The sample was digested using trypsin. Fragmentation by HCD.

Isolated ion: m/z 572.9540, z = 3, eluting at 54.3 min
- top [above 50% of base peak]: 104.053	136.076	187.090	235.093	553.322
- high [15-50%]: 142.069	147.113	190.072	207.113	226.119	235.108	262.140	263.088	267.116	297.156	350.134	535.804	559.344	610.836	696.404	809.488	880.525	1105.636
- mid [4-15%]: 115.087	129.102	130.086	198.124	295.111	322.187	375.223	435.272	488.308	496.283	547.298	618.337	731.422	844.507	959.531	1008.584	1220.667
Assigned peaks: 147.113 (y1+), 262.140 (y2+), 375.223 (y3+), 488.308 (y4+), 559.344 (y5+), 696.404 (y6+), 809.488 (y7+), 880.525 (y8+), 1008.584 (y9+), 1105.636 (y10+), 553.322 (y10++), 1220.667 (y11+), 610.836 (y11++), 263.088 (b2+), 129.102 (y1-H2O+), 130.086 (y1-NH3+), 496.283 (y9-NH3++), 235.093 (a2+), 198.124 (internal-PQ-CO), 207.113 (internal-YA-CO), 226.119 (internal-PQ), 235.108 (internal-YA), 267.116 (internal-MY-CO), 295.111 (internal-MY), 297.156 (internal-PQA), 322.187 (internal-ALH), 350.134 (internal-YAD), 435.272 (internal-LHAL), 547.298 (internal-PQALH), 618.337 (internal-PQALHA), 104.053 (immonium M), 136.076 (immonium Y)
Peptide candidates:
1. MMYADPQALHALLDK (prob. 0.99)
Modified residues: none; Chemical formula: C76H121N19O22S2; Matched intensity: 80%; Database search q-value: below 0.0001